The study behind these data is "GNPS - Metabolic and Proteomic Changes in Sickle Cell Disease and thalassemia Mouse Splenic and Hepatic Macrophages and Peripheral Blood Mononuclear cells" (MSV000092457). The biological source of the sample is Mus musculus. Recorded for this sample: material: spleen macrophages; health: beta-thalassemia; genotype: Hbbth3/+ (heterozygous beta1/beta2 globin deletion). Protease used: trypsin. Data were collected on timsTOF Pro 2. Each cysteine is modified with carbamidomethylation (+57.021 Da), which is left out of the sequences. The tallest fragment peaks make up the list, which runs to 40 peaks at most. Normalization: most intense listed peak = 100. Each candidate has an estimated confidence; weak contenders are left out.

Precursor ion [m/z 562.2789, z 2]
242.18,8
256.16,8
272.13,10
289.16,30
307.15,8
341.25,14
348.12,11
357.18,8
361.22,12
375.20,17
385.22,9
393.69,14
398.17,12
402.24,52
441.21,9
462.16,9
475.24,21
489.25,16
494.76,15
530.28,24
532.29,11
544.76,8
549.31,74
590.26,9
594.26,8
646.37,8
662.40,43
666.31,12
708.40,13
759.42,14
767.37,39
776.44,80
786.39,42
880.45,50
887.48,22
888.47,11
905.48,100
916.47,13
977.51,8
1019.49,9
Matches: {"AM(ox)ENLFINR": "99%"}
PTMs: oxidation on M2
Formula: C48H78N14O15S
Monoisotopic mass: 1122.5492 Da
Mass error: -5.3 ppm
Matched intensity: 58%
Cleavages seen: 6 of 8
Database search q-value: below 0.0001
Source protein: Polyunsaturated fatty acid 5-lipoxygenase (Alox5, P48999)
Position in protein: 185-193
Species: Mus musculus
Observed mass: 1122.543 Da
Order taken from the database: A1-M2, N8-R9
Explained peaks: y2-NH3 = 272.13; y2 = 289.16; b3 = 348.12; int(ENL) = 357.18; y3-NH3 = 385.22; b4-CH4SO = 398.17; y3 = 402.24; b4 = 462.16; precursor-CH4SO 2+ = 530.28; y4-NH3 = 532.29; y4 = 549.31; y5 = 662.40; y6-NH3 = 759.42; y6 = 776.44; y7-H2O = 887.48; y7 = 905.48